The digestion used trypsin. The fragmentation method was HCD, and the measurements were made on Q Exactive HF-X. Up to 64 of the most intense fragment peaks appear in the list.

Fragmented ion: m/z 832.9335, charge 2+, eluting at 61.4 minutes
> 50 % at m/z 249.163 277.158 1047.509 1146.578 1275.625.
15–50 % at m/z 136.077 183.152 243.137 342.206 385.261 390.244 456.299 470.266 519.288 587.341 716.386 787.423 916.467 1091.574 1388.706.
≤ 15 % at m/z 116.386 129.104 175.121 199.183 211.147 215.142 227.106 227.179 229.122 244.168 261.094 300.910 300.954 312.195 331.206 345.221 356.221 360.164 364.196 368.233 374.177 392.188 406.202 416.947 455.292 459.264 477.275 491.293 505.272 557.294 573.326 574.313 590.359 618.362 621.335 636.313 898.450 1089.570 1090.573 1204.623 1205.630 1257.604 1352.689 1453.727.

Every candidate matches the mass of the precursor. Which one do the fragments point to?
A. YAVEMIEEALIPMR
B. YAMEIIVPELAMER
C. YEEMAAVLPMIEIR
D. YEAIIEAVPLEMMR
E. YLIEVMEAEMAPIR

E. Counting the matched b and y ions gives 1 for A, 1 for B, 1 for C, 1 for D and 15 for E.

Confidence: confident
Marked peaks: Y immonium at 136.08 | y(1) at 175.12 | internal-PI-CO at 183.15 | internal-LI-CO at 199.18 | internal-PI at 211.15 | internal-IE-CO at 215.14 | internal-LI at 227.18 | internal-EV at 229.12 | internal-IE at 243.14 | a(2) at 249.16 | internal-ME at 261.09 | b(2) at 277.16 | internal-IEV at 342.21 | internal-LIE at 356.22 | internal-EVM at 360.16 | y(3)-NH3 at 368.23 | y(3) at 385.26 | b(3) at 390.24 | internal-LIEV at 455.29 | y(4) at 456.30 | a(4) at 491.29 | b(4) at 519.29 | y(5) at 587.34 | a(5) at 590.36 | b(5) at 618.36 | y(6) at 716.39 | y(7) at 787.42 | y(8)-H2O at 898.45 | y(8) at 916.47 | y(9) at 1047.51 | y(10) at 1146.58 | y(11)-H2O at 1257.60 | y(11) at 1275.63 | y(12) at 1388.71